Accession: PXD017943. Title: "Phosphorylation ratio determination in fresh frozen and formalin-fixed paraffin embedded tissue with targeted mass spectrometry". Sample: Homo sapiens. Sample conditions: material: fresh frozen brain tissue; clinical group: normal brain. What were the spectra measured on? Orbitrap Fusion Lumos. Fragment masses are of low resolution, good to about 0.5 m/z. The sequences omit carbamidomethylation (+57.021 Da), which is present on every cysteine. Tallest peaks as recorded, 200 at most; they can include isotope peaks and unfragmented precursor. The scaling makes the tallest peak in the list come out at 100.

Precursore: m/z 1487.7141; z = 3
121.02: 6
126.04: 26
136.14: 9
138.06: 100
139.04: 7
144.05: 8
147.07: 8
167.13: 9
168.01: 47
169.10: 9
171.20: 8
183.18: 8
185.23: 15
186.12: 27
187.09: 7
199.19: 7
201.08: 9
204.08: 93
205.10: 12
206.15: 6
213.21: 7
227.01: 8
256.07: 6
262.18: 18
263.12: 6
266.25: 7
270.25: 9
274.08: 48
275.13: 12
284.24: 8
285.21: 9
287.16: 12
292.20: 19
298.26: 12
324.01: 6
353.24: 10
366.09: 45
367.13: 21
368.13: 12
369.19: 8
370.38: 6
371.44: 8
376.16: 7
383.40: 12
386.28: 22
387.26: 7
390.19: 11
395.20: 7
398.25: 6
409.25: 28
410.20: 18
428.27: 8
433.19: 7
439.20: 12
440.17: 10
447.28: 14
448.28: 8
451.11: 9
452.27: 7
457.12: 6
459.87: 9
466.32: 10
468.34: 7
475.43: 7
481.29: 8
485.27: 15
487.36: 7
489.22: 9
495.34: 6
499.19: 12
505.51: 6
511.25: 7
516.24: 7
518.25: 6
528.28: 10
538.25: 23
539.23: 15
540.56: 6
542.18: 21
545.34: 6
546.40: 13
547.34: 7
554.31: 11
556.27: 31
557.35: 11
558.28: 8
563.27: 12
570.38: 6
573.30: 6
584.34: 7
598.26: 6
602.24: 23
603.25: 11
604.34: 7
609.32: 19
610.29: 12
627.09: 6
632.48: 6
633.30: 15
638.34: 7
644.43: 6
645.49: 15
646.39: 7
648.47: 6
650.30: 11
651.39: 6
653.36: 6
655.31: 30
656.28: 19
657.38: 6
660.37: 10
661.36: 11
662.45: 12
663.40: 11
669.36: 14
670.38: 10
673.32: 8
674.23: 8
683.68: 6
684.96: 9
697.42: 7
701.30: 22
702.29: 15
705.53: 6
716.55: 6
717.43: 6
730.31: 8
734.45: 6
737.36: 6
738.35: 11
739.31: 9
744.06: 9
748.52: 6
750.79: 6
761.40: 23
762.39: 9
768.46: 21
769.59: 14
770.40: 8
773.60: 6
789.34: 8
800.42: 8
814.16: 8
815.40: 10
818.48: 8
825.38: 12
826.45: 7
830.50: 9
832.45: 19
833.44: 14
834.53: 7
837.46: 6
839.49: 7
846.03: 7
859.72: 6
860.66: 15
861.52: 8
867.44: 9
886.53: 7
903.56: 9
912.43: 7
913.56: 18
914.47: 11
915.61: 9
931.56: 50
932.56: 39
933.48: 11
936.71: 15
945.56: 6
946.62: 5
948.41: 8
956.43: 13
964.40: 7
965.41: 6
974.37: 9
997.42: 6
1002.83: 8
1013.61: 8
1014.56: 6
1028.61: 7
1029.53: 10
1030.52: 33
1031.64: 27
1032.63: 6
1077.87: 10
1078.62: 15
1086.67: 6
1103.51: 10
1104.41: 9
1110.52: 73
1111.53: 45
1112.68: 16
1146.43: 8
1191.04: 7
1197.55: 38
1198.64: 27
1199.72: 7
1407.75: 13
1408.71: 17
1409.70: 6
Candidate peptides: no reliable match
Measured neutral mass: 4460.120 Da